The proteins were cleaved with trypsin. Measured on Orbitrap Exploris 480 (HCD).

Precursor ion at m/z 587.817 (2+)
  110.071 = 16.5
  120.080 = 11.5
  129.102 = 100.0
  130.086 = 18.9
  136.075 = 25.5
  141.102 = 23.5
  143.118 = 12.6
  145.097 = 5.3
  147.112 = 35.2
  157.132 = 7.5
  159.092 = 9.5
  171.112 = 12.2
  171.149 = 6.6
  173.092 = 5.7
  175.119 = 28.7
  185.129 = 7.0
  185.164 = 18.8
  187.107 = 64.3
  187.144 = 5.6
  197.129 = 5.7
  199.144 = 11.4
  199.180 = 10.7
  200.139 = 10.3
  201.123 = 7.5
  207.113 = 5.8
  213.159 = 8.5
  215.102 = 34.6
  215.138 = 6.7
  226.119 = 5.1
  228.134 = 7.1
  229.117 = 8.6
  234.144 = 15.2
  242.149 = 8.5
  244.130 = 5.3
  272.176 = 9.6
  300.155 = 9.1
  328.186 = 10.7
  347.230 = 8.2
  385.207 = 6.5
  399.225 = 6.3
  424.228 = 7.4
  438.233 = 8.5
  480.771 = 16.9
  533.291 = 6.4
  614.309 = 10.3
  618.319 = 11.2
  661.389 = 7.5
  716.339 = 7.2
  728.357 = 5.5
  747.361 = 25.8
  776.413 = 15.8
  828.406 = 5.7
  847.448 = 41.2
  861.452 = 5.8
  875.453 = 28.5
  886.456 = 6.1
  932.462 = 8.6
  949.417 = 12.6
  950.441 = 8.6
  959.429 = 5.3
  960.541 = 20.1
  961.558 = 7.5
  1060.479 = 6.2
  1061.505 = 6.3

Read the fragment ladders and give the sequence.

The precursor ion at m/z 587.817 carries charge 2+, so its neutral mass is 1173.619 Da.

The y series goes from the C-terminus, and its starting value is water plus a proton (19.018):
y1 147.112: +128.094 = K
y2 234.144: +87.032 = S
y3 347.230: +113.086 = L/I
y? 533.291: +186.061 = a gap that fits W, or A + D, or E + G (order open)
y? 661.389: +128.098 = K
y? 776.413: +115.024 = D
y? 847.448: +71.035 = A
y? 960.541: +113.093 = L/I
Final y -> MH+: 214.09 = a gap that fits D + V (order open)

We read the b series from the N-terminus, starting from a proton (1.007):
b2 215.102: +214.095 = a gap that fits D + V (order open)
b3 328.186: +113.084 = L/I
b4 399.225: +71.039 = A
b? 828.406: +429.181 = a stretch that the mass alone does not identify
From the final b ion to the full peptide (MH+, water subtracted): 328.21 = a stretch that the mass alone does not identify

So far the sequence reads [214.095 Da]LADK[186.061 Da]LSK, with masses in place of the unread parts. Mass does not tell L from I, so L stands for either.

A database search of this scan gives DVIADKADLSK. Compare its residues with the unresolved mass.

DV weighs 214.095, for the gap of 214.095.
AD weighs 186.064, for the gap of 186.061.
Its calculated mass is 1173.624 Da, and the precursor gives 1173.619.

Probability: 0.99
Peak assignments: 129.102: y1-H2O | 130.086: y1-NH3 | 147.112: y1 | 187.107: a2 | 215.102: b2 | 234.144: y2 | 300.155: int. IAD | 328.186: b3 | 347.230: y3 | 399.225: b4 | 424.228: y8++ | 480.771: y9++ | 533.291: y5 | 661.389: y6 | 776.413: y7 | 828.406: b8 | 847.448: y8 | 960.541: y9